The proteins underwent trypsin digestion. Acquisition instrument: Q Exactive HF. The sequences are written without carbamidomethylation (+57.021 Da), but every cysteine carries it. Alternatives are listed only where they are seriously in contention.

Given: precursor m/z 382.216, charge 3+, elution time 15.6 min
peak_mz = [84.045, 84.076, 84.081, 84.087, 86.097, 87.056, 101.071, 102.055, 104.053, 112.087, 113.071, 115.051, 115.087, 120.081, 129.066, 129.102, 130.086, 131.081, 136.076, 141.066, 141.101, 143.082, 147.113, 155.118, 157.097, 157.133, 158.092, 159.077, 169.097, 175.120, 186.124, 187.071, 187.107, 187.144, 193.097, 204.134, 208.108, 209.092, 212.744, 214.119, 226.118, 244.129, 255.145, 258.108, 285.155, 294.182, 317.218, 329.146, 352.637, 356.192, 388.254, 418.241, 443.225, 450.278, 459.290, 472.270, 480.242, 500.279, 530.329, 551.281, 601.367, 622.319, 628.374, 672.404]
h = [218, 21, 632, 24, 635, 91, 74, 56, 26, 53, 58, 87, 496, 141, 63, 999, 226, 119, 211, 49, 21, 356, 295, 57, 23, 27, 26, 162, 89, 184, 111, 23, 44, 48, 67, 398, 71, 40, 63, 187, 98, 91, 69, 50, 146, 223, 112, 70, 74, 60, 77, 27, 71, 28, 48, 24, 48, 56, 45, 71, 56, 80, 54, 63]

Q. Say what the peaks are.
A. 147.113: y1 +K, 204.134: y2 +G, 317.218: y3 +I, 388.254: y4 +A, 459.290: y5 +A, 530.329: y6 +A, 601.367: y7 +A, 672.404: y8 +A, 159.077: b2 +TG, 129.102: y1-H2O, 130.086: y1-NH3, 186.124: y2-H2O, 187.107: y2-NH3, 141.066: b2-H2O, 131.081: a2, 214.119: int. AAA, 285.155: int. AAAA, 84.081: imm. K-NH3, 86.097: imm. L/I

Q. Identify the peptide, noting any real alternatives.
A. TGADKAAAAAIGK
Confidence: 0.99

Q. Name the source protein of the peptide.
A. Large ribosomal subunit protein uL18 (rplR, A0A1I7NCS4, Hyphomicrobium facile), residues 67 to 79.